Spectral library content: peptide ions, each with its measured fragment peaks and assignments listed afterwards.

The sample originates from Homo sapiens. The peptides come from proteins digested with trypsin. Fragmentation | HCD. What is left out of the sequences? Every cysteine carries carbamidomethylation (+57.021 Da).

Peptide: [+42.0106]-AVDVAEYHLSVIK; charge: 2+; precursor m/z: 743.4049
• 102.0553|10 "imm(E)"
• 110.0715|8 "imm(H)"
• 112.6550|6
• 120.0808|91
• 122.9605|6
• 124.5428|6
• 129.1024|11 "y1-H2O"
• 130.0862|13 "y1-NH3"
• 136.0754|11 "imm(Y)"
• 143.1176|8
• 147.1128|34 "y1"
• 152.9279|6
• 159.1131|7
• 171.1131|11
• 181.0971|10
• 187.1080|10
• 201.1231|24
• 213.1235|28 "b2"
• 215.1026|52
• 240.0969|8
• 244.1651|7
• 253.1187|12
• 260.1968|13 "y2"
• 265.1182|7
• 266.1159|11
• 286.1408|48 "int DVA"
• 309.1520|7
• 310.1418|10 "b3-H2O"
• 328.1504|100 "b3"
• 337.1504|9
• 340.1883|15
• 348.1544|13
• 427.2192|24 "b4"
• 446.2997|8 "y4"
• 447.2211|8
• 489.2650|8
• 544.2761|30
• 580.2569|12
• 650.8604|8
• 696.4374|13 "y6"
• 789.5599|8
• 859.5023|10 "y7"
• 923.4519|9
• 934.4920|14
• 988.5306|8
• 1001.6000|11
• 1033.5599|14
• 1059.5820|50 "y9"
• 1087.5367|38
• 1158.6309|8
• 1209.6034|10
• 1221.5452|7
• 1273.6732|12 "y11"
How sure: near certain